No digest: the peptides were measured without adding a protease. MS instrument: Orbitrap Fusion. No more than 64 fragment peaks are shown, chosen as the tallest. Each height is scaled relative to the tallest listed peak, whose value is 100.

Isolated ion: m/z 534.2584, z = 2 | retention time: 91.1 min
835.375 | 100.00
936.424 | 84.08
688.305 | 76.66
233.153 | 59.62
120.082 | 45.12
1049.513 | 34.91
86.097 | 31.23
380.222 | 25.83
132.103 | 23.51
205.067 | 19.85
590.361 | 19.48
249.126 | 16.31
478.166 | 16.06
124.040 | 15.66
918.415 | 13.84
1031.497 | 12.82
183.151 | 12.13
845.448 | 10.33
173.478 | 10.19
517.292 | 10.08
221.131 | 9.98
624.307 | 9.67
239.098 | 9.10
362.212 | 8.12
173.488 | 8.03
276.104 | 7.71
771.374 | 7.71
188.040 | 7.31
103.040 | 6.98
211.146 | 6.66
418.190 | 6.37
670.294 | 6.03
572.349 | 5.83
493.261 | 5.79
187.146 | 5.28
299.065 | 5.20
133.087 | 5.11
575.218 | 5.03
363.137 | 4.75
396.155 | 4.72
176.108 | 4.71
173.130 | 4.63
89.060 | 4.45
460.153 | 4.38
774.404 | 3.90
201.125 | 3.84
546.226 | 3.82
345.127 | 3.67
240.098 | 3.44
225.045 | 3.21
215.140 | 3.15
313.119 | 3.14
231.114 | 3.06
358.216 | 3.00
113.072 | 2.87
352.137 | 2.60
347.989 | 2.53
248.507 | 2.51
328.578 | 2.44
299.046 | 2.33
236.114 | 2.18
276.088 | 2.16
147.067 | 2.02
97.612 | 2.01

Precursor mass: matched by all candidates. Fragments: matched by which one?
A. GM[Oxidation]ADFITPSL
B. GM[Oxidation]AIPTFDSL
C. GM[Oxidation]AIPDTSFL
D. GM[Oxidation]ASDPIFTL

D
Tally of matched b and y ions: 4 for A, 4 for B, 4 for C and 12 for D.

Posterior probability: 0.99
Assignments:
y1	132.103
y2	233.153
y3	380.222
y5	590.361
b2	205.067
b3	276.104
b4	363.137
b5	478.166
b6	575.218
b7	688.305
b8	835.375
b9	936.424
y2-H2O	215.140
y3-H2O	362.212
y5-H2O	572.349
y8-H2O	845.448
b4-H2O	345.127
b5-H2O	460.153
b7-CH4SO	624.307
b7-H2O	670.294
b8-CH4SO	771.374
b9-H2O	918.415
int PI-CO	183.151
int PI	211.146
int FT-CO	221.131
int FT-H2O	231.114
int FT	249.126
int PIF	358.216
Imm-L/I	86.097
Imm-F	120.082